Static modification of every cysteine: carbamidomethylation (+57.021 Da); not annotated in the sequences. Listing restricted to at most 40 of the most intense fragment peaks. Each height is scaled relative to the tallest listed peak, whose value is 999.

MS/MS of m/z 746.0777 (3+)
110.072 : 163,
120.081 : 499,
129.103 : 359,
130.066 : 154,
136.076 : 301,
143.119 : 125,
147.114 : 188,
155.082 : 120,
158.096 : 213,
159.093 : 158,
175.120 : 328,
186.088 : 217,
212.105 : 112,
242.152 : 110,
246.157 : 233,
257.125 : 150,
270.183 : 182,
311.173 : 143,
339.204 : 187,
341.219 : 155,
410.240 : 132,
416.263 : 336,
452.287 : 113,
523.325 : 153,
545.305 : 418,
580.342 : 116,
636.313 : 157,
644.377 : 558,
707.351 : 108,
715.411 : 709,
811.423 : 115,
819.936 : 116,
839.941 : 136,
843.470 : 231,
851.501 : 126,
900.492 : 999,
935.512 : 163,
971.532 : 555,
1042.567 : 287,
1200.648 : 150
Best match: VGLASIGPGVGQGTAAGQAVEGIAR
How sure: 0.99
PTMs: none
Elemental formula: C95H162N30O32
Calculated monoisotopic mass: 2235.1971 Da
Precursor mass error: +6.3 ppm
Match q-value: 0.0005
Order not fixed by the main ion series: V1-L3, S5-G7, P8-V10, G11-Q12, G13-T14, G22-I23
Assignments: 129.10 a2+; 155.08 int. GP; 175.12 y1+; 186.09 int. GQ; 212.11 int. GPG; 242.15 int. GLA; 246.16 y2+; 257.13 int. AGQ; 270.18 b3+; 311.17 int. GPGV; 341.22 b4+; 410.24 b5-H2O+; 416.26 y4+; 523.33 b6-H2O+; 545.31 y5+; 580.34 b7-H2O+; 644.38 y6+; 715.41 y7+; 811.42 y18-NH3++; 819.94 y18++; 839.94 y19-NH3++; 843.47 y8+; 851.50 b10+; 900.49 y9+; 971.53 y10+; 1042.57 y11+; 1200.65 y13+

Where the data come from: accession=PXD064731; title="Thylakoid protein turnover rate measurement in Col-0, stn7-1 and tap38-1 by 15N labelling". Derived from Arabidopsis thaliana. The study asks how state transitions affect thylakoid protein turnover in Arabidopsis. In vivo 15N labelling was used to measure turnover rates in wild type Col-0 and in stn7-1 and tap38-1 knockout mutants, which are locked in State I and State II respectively. Only two wild-type runs, at labelling time points T0 and T1, are present here. The sample: strain: Col-0; genotype: wild type; treatment: 15N metabolic labelling. The enzyme used for digestion was trypsin. Recorded with HCD fragmentation (instrument: Orbitrap Exploris 240).